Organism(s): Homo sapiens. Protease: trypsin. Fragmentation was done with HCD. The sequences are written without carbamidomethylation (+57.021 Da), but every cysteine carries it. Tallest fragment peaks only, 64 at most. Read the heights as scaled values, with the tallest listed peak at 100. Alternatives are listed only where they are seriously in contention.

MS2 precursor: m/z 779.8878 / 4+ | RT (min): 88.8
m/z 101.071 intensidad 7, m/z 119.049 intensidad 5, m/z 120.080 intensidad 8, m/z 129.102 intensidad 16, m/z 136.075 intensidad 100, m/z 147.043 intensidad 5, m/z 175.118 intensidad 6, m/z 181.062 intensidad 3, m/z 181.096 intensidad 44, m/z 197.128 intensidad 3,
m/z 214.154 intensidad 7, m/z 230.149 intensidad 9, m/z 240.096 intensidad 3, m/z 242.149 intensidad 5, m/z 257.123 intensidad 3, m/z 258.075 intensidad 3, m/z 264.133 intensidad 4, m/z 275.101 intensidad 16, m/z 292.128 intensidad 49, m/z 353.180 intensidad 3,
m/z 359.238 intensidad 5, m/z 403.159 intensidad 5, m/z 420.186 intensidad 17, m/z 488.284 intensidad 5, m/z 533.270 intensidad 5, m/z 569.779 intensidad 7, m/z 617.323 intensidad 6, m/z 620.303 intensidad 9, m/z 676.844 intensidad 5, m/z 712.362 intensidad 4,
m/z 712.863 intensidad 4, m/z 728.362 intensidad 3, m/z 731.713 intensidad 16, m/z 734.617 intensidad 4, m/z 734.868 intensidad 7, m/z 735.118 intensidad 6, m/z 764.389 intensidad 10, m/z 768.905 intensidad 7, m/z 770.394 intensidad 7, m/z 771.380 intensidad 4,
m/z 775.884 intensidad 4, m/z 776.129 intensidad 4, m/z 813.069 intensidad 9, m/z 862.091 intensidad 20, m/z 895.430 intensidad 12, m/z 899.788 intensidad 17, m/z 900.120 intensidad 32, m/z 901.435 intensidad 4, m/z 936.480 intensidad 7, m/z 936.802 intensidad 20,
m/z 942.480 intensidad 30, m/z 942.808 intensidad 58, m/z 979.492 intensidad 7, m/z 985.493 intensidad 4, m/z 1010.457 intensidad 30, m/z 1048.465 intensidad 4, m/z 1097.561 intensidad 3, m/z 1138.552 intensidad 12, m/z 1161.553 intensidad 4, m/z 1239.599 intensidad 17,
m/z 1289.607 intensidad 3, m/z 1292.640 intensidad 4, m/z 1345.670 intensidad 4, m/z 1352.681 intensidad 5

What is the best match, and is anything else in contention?
1) YQQLFEDIRGQSDIAITKDMFEEALR, probability 0.99

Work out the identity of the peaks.
136.075 imm Y; 942.808 y24(3+)+i; 292.128 b2; 900.120 y23(3+)+i; 1010.457 y8; 942.480 y24(3+); 862.091 y22(3+); 1239.599 y10; 899.788 y23(3+); 420.186 b3; 731.713 y19(3+); 275.101 b2-17; 895.430 y7; 1138.552 y9; 764.389 y6; 620.303 y10(2+); 230.149 int. TK; 813.069 y21(3+); 120.080 imm F; 101.071 imm Q; 214.154 int. QL-28; 768.905 y13(2+); 569.779 y9(2+); 617.323 y5; 175.118 y1; 676.844 y11(2+); 488.284 y4; 533.270 b4; 242.149 int. QL; 1352.681 y11; 359.238 y3; 403.159 b3-17; 712.863 y12(2+)+i; 1292.640 y22(2+); 712.362 y12(2+); 264.133 a2; 257.123 int. QQ

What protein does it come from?
DNA replication licensing factor MCM4 (MCM4, P33991), residues 820 to 845.

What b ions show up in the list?
b2, b3 and b4.

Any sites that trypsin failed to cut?
2 found, after R9 and K18.